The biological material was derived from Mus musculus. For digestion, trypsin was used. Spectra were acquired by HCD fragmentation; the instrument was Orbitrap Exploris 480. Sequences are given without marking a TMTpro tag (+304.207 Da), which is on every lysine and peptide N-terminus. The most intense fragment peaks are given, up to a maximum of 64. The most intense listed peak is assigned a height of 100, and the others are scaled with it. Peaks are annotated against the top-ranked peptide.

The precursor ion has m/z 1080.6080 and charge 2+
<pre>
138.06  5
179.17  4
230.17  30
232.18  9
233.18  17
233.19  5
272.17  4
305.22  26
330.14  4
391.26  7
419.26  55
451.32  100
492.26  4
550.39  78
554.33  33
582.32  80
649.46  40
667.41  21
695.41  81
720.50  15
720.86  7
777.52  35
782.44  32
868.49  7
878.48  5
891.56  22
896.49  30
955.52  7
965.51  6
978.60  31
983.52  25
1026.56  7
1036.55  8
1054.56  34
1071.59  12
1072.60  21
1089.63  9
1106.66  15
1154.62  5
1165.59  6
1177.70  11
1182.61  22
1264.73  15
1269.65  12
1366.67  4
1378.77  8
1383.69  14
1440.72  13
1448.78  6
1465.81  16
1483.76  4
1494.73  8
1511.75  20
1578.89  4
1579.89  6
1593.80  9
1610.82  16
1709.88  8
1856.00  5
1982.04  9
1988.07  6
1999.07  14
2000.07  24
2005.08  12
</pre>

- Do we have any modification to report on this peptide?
  No, there is none to report.

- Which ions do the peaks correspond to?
  - 451.32: y1 +K
- 550.39: y2 +V
- 649.46: y3 +V
- 720.50: y4 +A
- 777.52: y5 +G
- 891.56: y6 +N
- 978.60: y7 +S
- 1106.66: y8 +Q
- 1177.70: y9 +A
- 1264.73: y10 +S
- 1378.77: y11 +N
- 1465.81: y12 +S
- 1578.89: y13 +I
- 419.26: b1 +N
- 582.32: b2 +Y
- 695.41: b3 +I
- 782.44: b4 +S
- 896.49: b5 +N
- 983.52: b6 +S
- 1054.56: b7 +A
- 1182.61: b8 +Q
- 1269.65: b9 +S
- 1383.69: b10 +N
- 1440.72: b11 +G
- 1511.75: b12 +A
- 1610.82: b13 +V
- 1709.88: b14 +V
- 1089.63: y8-17
- 1448.78: y12-17
- 878.48: b5-18
- 965.51: b6-18
- 1036.55: b7-18
- 1165.59: b8-17
- 1366.67: b10-17
- 1494.73: b12-17
- 1593.80: b13-17
- 391.26: a1
- 554.33: a2
- 667.41: a3
- 868.49: a5
- 955.52: a6
- 1026.56: a7
- 1154.62: a8
- 1483.76: a12
- 330.14: internal-QSN
- 305.22: tag ion
- 1579.89: y13 13C

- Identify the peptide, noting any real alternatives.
  NYISNSAQSNGAVVK - firm, 99%

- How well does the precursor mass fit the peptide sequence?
  The computed m/z is 1080.5989; the error is therefore +8.5 ppm.

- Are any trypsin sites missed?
  No site was missed.

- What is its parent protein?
  Neurexin-1 (Nrxn1, Q9CS84), residues 1477 to 1491; the same sequence is also encoded elsewhere (other genes: 2).

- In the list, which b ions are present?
  b1, b2, b3, b4, b5, b6, b7, b8, b9, b10, b11, b12, b13 and b14.